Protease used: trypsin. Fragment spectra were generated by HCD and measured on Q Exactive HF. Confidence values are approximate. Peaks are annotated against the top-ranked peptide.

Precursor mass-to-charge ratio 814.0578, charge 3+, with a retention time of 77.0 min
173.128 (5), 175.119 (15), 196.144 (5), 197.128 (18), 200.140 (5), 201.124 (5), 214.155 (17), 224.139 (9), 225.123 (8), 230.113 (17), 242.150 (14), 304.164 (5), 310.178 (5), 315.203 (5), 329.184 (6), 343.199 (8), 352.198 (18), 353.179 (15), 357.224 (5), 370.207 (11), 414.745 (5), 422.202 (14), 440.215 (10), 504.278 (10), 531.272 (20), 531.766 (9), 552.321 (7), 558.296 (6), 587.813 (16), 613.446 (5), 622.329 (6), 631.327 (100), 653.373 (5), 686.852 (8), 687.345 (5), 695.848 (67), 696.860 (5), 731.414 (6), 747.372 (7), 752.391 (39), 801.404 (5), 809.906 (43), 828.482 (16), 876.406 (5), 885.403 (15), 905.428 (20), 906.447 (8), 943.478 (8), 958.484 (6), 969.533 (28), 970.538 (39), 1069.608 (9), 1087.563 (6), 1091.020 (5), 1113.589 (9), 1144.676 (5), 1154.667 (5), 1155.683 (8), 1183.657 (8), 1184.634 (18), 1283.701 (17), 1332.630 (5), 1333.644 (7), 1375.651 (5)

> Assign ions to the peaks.
y(1) +R (175.119), y(2) +E (304.164), y(4) +SL (504.278), y(6) +NE (747.372), y(8) +GT (905.428), y(9)++ +R (531.272), y(10)++ +L (587.813), y(11)++ +S (631.327), y(12)++ +E (695.848), y(13)++ +L (752.391), y(14)++ +D (809.906), y(15)++ +C[Trioxidation] (885.403), b(2) +QL (242.150), b(3) +Q (370.207), y(11)-H2O++ (622.329), y(12)-H2O++ (686.852), y(12)-NH3++ (687.345), y(14)-NH3++ (801.404), y(15)-H2O++ (876.406), y(19)-H2O++ (1091.020), b(2)-H2O (224.139), b(2)-NH3 (225.123), b(3)-H2O (352.198), b(3)-NH3 (353.179), b(4)-NH3 (440.215), b(5)-H2O (552.321), a(2) (214.155), int. SL-CO (173.128), int. SL (201.124), int. LQS (329.184), int. SLR (357.224)

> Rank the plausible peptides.
1) QLQSLTC[Trioxidation]DLESLRGTNESLER (confidence 0.90)

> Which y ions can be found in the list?
y1, y2, y4, y6, y8, y9, y10, y11, y12, y13, y14 and y15.

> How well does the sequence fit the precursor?
-1.3 ppm, based on a calculated m/z of 814.0589.

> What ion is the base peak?
The m/z 631.327 peak is y(11)++, meaning the last 11 residues (SLRGTNESLER), charge 2+.

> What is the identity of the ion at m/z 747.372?
m/z 747.372: y(6), the last 6 residues (NESLER), charge 1+.